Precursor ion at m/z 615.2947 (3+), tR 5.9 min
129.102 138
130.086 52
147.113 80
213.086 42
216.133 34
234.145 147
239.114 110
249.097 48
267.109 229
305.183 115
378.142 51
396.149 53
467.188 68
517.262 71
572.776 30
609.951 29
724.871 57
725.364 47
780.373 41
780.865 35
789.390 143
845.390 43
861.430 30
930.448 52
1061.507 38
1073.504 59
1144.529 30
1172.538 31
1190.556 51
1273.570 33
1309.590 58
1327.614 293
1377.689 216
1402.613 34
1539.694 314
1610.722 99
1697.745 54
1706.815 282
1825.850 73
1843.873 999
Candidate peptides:
- HEEAPGHRPTTNPN[+0.9840]ASK: high, 98%
Modifications: deamidation on N14; Calculated mass: 1842.8609 Da; Bonds covered: 9 of 16; Residues the ladder does not order: P5-R8, P9-N12, P13-N14
Interpreted peaks: 147.113 y1 +K, 234.145 y2 +S, 305.183 y3 +A, 517.262 y5 +PN[+0.9840], 930.448 y9, 1377.689 y13, 724.871 y14²⁺ +A, 789.390 y15²⁺ +E, 1706.815 y16 +E, 267.109 b2 +HE, 396.149 b3 +E, 467.188 b4 +A, 1327.614 b12, 1539.694 b14 +PN[+0.9840], 1610.722 b15 +A, 129.102 y1-H2O, 130.086 y1-NH3, 216.133 y2-H2O, 845.390 y16-NH3²⁺, 249.097 b2-H2O, 378.142 b3-H2O, 239.114 a2, 1843.873 p, 213.086 int(PN[+0.9840])

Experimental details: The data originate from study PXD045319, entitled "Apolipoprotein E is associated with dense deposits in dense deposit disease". organism=Homo sapiens. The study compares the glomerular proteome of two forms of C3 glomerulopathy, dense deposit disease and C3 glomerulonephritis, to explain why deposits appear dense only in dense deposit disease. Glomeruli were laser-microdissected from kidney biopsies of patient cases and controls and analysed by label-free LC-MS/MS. Sample conditions: material: laser-microdissected glomeruli (FFPE kidney biopsy). Protein cleavage by trypsin.